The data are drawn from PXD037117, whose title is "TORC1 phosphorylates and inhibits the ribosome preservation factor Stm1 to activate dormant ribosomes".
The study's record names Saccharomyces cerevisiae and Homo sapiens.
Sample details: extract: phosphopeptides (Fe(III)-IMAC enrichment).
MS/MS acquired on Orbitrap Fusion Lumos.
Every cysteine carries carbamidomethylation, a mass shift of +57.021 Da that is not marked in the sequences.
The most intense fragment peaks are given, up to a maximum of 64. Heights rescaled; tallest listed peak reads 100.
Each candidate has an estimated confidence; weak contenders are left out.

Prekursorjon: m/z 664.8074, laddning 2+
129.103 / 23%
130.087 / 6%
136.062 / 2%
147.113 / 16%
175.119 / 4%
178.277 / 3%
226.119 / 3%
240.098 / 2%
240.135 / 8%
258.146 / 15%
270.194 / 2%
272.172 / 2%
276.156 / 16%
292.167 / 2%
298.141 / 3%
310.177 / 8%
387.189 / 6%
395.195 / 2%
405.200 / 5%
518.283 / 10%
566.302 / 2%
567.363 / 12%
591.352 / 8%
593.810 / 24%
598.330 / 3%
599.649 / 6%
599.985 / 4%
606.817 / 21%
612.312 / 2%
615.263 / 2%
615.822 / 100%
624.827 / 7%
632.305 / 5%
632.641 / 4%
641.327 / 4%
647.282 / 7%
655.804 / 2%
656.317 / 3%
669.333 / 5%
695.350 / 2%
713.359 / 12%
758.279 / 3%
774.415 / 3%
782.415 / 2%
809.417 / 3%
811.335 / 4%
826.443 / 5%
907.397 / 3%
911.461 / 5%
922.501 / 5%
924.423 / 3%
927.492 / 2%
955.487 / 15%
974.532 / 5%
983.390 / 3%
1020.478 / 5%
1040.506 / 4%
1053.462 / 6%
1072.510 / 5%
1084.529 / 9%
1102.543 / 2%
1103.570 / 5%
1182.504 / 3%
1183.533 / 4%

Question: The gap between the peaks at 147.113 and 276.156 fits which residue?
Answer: The residue matching the gap of 129.043 is glutamate (E), residue mass 129.043.

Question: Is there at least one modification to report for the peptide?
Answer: Yes. Mods: phosphorylation on S6.

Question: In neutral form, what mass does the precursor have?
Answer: Neutral mass: 1327.600 Da; formula: (m/z − 1.00728) × 2.

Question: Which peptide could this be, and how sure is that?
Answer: EKENKS[Phospho]KEEK
Probability correct: 98%

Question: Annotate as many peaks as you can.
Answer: y1 = 147.113, y2 = 276.156, y3 = 405.200, b2 = 258.146, b3 = 387.189, b7 = 924.423, b8 = 1053.462, b9 = 1182.504, y1-H2O = 129.103, y1-NH3 = 130.087, b2-H2O = 240.135, b7-H3PO4 = 826.443, b7-NH3 = 907.397, b8-H3PO4 = 955.487, b9-H3PO4 = 1084.529, precursor-H3PO4 2+ = 615.822, precursor-H2O 2+ = 655.804, precursor-H2O 2+ 13C = 656.317

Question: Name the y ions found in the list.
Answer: y1, y2 and y3.